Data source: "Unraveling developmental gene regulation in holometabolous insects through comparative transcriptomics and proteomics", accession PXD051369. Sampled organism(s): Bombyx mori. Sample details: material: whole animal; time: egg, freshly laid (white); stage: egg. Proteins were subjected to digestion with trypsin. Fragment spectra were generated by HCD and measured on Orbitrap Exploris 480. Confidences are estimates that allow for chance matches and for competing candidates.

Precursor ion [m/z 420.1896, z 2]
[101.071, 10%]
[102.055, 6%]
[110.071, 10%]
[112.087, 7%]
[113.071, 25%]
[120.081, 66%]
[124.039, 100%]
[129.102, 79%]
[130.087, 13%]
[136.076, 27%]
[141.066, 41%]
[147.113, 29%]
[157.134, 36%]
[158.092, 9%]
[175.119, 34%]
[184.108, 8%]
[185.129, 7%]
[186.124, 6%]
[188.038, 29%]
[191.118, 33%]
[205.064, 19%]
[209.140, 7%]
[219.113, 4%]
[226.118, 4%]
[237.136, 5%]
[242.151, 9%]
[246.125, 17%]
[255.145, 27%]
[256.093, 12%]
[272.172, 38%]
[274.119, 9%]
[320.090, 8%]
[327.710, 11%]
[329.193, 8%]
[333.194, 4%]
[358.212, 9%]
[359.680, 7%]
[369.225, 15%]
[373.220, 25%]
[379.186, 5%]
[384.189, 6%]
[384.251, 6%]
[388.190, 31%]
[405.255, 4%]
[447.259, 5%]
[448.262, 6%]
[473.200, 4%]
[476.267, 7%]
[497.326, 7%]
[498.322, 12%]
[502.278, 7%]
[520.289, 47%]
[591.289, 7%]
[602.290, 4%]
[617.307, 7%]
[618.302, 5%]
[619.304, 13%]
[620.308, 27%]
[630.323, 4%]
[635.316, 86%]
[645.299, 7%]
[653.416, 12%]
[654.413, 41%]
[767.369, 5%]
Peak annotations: 175.119 (y1 +R) | 272.172 (y2 +P) | 373.220 (y3 +T) | 520.289 (y4 +F) | 635.316 (y5 +D) | 205.064 (b2 +GM[+15.9949]) | 320.090 (b3 +D) | 158.092 (y1-NH3) | 255.145 (y2-NH3) | 502.278 (y4-H2O) | 617.307 (y5-H2O) | 141.066 (b2-CH4SO) | 256.093 (b3-CH4SO) | 388.190 (parent-CH4SO++) | 112.087 (imm. R-NH3) | 120.081 (imm. F)
Likeliest peptide: GM[+15.9949]DFTPR, confident
Modifications: oxidation on M2 | Formula: C35H54N10O12S | Calculated mass: 838.3643 Da | Precursor mass error: +0.4 ppm | Matched intensity: 39% | Backbone bonds with an ion: 5 of 6 | Neutral mass: 838.365 Da